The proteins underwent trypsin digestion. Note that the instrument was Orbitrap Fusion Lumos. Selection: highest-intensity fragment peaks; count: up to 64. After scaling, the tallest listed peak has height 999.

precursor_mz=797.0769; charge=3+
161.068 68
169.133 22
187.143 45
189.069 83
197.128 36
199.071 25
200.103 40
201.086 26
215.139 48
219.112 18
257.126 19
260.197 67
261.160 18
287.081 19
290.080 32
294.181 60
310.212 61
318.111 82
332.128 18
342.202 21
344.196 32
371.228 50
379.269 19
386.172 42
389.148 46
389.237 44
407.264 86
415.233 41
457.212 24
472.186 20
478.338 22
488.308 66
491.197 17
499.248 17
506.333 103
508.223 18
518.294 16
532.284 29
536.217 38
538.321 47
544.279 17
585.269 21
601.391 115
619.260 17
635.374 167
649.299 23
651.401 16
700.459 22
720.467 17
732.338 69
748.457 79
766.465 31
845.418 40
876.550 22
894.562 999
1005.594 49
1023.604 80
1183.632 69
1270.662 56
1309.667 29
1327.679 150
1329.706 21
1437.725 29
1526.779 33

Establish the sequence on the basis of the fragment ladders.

The precursor appears at m/z 797.0769 with charge 3+; its neutral mass is 2388.209 Da.

y series, reading in from the C-terminus, initial value water plus a proton (19.018):
y2 260.197: +241.179 = a gap that fits K + L/I (order open)
y3 389.237: +129.040 = E
y4 488.308: +99.071 = V
y5 601.391: +113.083 = L/I
y6 700.459: +99.068 = V
y8 894.562: +194.103 = possibly P + P
y9 1023.604: +129.042 = E
y10 1183.632: +160.028 = C(+57.02)
y11 1270.662: +87.030 = S
y12 1327.679: +57.017 = G
y14 1526.779: +199.100 = a gap that fits A + Q (order open)
What remains between the final y ion and the whole peptide (MH+)? 862.44 = a stretch of undetermined residues

Stepping through the b ions from the N-terminus, beginning from a proton (1.007):
b2 189.069: +188.062 = a gap that fits G + M, or S + T (order open)
b3 318.111: +129.042 = E
b4 389.148: +71.037 = A
b5 536.217: +147.069 = F
b6 649.299: +113.082 = L/I

Across the two ladders, b 649.299 to the complement of y 1526.779: 214.15 = a gap that fits L/I + T (order open)

Partial sequence: (188.062 Da)EAFL(214.15 Da)(199.100 Da)GSC(cam)E(194.103 Da)VLVE(241.179 Da). Mass does not tell L from I, so L stands for either.

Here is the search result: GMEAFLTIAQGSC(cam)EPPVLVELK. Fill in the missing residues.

GM weighs 188.062, for the gap of 188.062.
TI weighs 214.132, for the gap of 214.15.
AQ weighs 199.096, for the gap of 199.100.
PP weighs 194.106, for the gap of 194.103.
LK weighs 241.179, for the gap of 241.179.
Calculated mass 2388.207 Da; observed 2388.209 Da.

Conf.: 99%
Identified fragments:
894.562 → y8
635.374 → int. PPVLVE
1327.679 → y12
601.391 → y5
506.333 → int. PPVLV
407.264 → int. PPVL
189.069 → b2
318.111 → b3
1023.604 → y9
732.338 → b7-H2O
1183.632 → y10
260.197 → y2
488.308 → y4
310.212 → int. PVL
294.181 → int. PPV
1270.662 → y11
371.228 → y3-H2O
1005.594 → y9-H2O
215.139 → int. LT
538.321 → int. PVLVE
389.148 → b4
187.143 → int. LT-CO
389.237 → y3
200.103 → int. AQ
845.418 → b8-H2O
536.217 → b5
197.128 → int. PV
1526.779 → y14
290.080 → int. C(cam)E
1437.725 → y13-H2O
1309.667 → y12-H2O
201.086 → int. EA
649.299 → b6
876.550 → y8-H2O
169.133 → int. PV-CO
700.459 → y6
342.202 → int. LVE
257.126 → int. AQG
508.223 → a5
219.112 → int. AF
332.128 → int. MEA
261.160 → int. FL
651.401 → int. PVLVEL